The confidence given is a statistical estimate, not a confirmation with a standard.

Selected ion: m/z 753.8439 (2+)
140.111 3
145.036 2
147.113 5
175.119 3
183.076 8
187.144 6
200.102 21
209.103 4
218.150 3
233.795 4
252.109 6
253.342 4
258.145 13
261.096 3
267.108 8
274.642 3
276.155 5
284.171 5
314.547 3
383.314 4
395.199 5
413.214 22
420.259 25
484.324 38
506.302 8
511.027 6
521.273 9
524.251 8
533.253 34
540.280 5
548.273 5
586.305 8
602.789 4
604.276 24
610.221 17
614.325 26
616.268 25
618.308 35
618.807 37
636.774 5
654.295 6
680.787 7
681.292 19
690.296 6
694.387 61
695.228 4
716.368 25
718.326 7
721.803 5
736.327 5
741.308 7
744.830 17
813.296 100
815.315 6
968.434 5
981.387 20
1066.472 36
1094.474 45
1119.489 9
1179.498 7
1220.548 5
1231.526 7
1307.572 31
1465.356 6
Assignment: AQSTGGSSDPALHEK with a sodium ion in place of a proton (+21.982 Da) (unlocalised) [fairly confident]
Taxon: Rattus norvegicus
Fragment matches: 813.30: b9; 694.39: y6; 1094.47: b12; 1066.47: a12; 1307.57: y13; 616.27: b13(2+); 413.21: y3; 200.10: b2; 981.39: b11; 744.83: prec-H2O(2+); 258.15: y2-H2O; 183.08: b2-NH3; 267.11: int HE; 718.33: y14(2+); 680.79: b14(2+); 1231.53: b13; 654.30: y13(2+); 276.16: y2; 1220.55: y12; 147.11: y1; 395.20: y3-H2O

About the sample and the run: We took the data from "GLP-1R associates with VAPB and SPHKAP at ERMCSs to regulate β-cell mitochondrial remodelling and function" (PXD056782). organism=Rattus norvegicus. The study asks how the activated GLP-1 receptor in pancreatic beta cells links to mitochondrial remodelling. Anti-FLAG co-immunoprecipitates from rat INS-1 832/3 cells stably expressing SNAP/FLAG-tagged human GLP-1R were analysed by label-free LC-MS/MS to define receptor interactors under vehicle versus brief agonist stimulation. Experimental condition: material: beta cell line (insulinoma cells); extract: anti-FLAG co-immunoprecipitate, on-bead tryptic digest. The proteins were cleaved with trypsin. The fragmentation method was HCD, and the measurements were made on Q Exactive.